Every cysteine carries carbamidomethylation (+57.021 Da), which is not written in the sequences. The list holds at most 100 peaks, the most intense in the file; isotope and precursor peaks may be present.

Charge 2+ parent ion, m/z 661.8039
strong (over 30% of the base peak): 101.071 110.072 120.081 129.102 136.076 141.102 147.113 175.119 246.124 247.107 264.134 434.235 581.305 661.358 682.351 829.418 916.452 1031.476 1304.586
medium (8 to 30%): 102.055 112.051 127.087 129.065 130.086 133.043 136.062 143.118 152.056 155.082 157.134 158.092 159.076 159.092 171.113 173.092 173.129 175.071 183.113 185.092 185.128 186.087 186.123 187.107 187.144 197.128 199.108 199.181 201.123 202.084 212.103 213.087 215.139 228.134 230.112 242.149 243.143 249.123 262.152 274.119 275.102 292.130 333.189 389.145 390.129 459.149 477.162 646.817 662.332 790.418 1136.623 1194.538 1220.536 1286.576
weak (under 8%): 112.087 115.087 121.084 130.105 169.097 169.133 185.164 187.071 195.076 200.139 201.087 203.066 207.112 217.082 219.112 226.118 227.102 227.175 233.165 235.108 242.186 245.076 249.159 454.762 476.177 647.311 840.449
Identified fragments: y1 +R at 175.119, y2 +S at 262.152, y3 +A at 333.189, y4 +T at 434.235, y5 +F at 581.305, y6 +T at 682.351, y7 +F at 829.418, y8 +S at 916.452, y9 +D at 1031.476, y10 +Y at 1194.538, b2 +QY at 292.130, y1-NH3 at 158.092, b2-H2O at 274.119, b2-NH3 at 275.102, b3-H2O at 389.145, b3-NH3 at 390.129, b4-H2O at 476.177, b4-NH3 at 477.162, a1 at 101.071, a2 at 264.134, Imm-R-NH3 at 112.087, Imm-F at 120.081, Imm-Y at 136.076, Imm-F isotope at 121.084
Ranked matches:
- QYDSFTFTASR (confidence 99%)
PTMs: none
Share of listed intensity explained: 39%
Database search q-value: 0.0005
From protein: Transmembrane emp24 domain-containing protein 7 (Tmed7, D3YZZ5)
Location: 92-102
Species: Mus musculus
Precursor neutral mass: 1321.593 Da
Order not shown by the fragments: none

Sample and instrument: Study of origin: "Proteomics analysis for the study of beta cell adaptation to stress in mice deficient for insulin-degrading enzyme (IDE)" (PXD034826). Taxon: Mus musculus. Proteins were digested with trypsin. Mass spectrometer: timsTOF. Peaks come from MaxQuant's processed lists, in which most multiply charged fragments are given as 1+.